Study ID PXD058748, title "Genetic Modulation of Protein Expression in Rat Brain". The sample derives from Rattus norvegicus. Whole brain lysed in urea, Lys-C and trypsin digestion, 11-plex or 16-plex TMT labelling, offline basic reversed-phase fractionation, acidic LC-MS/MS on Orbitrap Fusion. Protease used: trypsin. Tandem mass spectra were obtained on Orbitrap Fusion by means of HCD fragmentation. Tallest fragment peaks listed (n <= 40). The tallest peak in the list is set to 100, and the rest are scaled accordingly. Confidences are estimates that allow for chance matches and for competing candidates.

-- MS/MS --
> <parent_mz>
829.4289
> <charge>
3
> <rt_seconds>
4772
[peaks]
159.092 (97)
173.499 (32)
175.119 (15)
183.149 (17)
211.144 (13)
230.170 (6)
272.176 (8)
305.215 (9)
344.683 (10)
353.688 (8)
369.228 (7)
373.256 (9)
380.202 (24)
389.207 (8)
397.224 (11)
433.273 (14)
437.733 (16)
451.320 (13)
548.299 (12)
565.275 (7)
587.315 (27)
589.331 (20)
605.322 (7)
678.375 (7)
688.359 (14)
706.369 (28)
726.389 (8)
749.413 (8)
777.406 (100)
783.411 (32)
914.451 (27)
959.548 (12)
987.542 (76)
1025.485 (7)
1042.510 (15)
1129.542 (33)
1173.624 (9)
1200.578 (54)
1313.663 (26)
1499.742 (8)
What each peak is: 159.092: W immonium, 175.119: y1+, 183.149: internal PL-CO, 211.144: internal PL, 305.215: intact tag, 373.256: y3+, 397.224: internal PLW, 433.273: b1+, 548.299: b2+, 565.275: y10++, 587.315: b3-H2O+, 589.331: y5+, 605.322: b3+, 678.375: a4+, 688.359: b4-H2O+, 706.369: b4+, 726.389: y6+, 749.413: a5+, 777.406: b5+, 783.411: y7+, 914.451: y8+, 959.548: a7+, 987.542: b7+, 1025.485: y9-NH3+, 1042.510: y9+, 1129.542: y10+, 1173.624: b8+, 1200.578: y11+, 1313.663: y12+, 1499.742: y13+
Sequences that fit: {"[TMTpro]-QDGTAPLWIASQMGHSEVVR": 0.99}
Modifications: a TMTpro tag on the N-terminus
Elemental formula: C102[13C]7H173N29[15N]2O33S
Error: -2.4 ppm
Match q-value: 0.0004
Species: Rattus norvegicus